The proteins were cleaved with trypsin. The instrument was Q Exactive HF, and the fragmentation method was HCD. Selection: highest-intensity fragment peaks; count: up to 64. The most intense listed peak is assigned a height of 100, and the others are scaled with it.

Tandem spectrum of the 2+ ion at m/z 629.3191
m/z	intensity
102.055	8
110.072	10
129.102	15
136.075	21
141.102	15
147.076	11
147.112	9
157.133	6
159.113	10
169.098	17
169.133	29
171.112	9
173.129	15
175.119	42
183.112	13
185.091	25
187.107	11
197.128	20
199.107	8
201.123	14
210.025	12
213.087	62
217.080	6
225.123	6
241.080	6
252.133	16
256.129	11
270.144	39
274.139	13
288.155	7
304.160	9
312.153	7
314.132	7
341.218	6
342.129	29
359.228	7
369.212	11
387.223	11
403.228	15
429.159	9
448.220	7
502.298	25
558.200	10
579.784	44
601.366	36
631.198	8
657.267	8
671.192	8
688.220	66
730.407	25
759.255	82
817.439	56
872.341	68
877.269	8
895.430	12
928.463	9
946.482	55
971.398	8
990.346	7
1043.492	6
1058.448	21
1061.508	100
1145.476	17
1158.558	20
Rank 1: VPDESEVVVER - very strong, 99%
PTMs: none | Molecular formula: C53H88N14O21 | Calculated monoisotopic mass: 1256.6248 Da | Precursor mass error: -1.0 ppm | Bond coverage: 10 of 10 | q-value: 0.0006 | Neutral mass: 1256.624 Da | Order not fixed by the main ion series: none
Fragment annotation: 102.06 [immonium E]; 169.13 [a2]; 175.12 [y1]; 197.13 [b2]; 304.16 [y2]; 312.15 [b3]; 342.13 [int(PDE)]; 403.23 [y3]; 429.16 [int(PDES)]; 502.30 [y4]; 558.20 [int(PDESE)]; 579.78 [y10^2]; 601.37 [y5]; 657.27 [b6]; 730.41 [y6]; 817.44 [y7]; 928.46 [y8-18]; 946.48 [y8]; 1043.49 [y9-18]; 1061.51 [y9]; 1158.56 [y10]